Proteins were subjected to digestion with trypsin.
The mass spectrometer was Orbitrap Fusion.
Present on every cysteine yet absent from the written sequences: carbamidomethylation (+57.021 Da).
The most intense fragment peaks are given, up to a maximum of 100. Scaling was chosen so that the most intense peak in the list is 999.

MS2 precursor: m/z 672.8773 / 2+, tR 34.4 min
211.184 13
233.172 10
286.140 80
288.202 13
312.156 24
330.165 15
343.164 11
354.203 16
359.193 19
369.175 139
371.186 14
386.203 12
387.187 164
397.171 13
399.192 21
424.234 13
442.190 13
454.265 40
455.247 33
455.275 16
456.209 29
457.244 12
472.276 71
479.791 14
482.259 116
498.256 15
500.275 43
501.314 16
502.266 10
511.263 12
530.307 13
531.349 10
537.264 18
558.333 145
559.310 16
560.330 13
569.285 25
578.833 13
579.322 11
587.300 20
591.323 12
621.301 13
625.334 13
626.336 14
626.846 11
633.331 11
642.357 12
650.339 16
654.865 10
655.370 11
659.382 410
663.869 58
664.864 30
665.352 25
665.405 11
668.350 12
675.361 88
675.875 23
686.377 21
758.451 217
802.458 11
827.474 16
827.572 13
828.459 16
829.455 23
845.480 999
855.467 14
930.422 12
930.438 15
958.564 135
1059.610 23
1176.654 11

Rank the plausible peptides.
1. GLDTISVTGNVLR 99%

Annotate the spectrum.
y(2) +LR 288.20
y(4) +NV 501.31
y(5) +G 558.33
y(6) +T 659.38
y(7) +V 758.45
y(8) +S 845.48
y(9) +I 958.56
y(9)²⁺ 479.79
y(10) +T 1059.61
y(10)²⁺ 530.31
b(3) +GLD 286.14
b(4) +T 387.19
b(5) +I 500.28
b(6) +S 587.30
b(7) +V 686.38
y(6)-NH3 642.36
y(8)-H2O 827.47
y(8)-NH3 828.46
y(11)-NH3²⁺ 579.32
b(4)-H2O 369.18
b(5)-H2O 482.26
b(6)-H2O 569.29
b(7)-H2O 668.35
a(4) 359.19
a(5) 472.28
a(6) 559.31
parent-H2O²⁺ 663.87
LDT-H2O internal 312.16
LDT internal 330.17

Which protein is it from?
Isocitrate dehydrogenase [NADP] (SAMN02927916_1731, A0ABY0LKU1, Flavobacterium anhuiense), residues 533 to 545 (shared; other genes: 2).

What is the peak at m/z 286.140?
It is b(3) at m/z 286.140: the first 3 residues (GLD), charge 1+.

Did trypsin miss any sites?
None present.

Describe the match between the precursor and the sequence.
Using the theoretical m/z of 672.8777, one obtains an error of -0.6 ppm.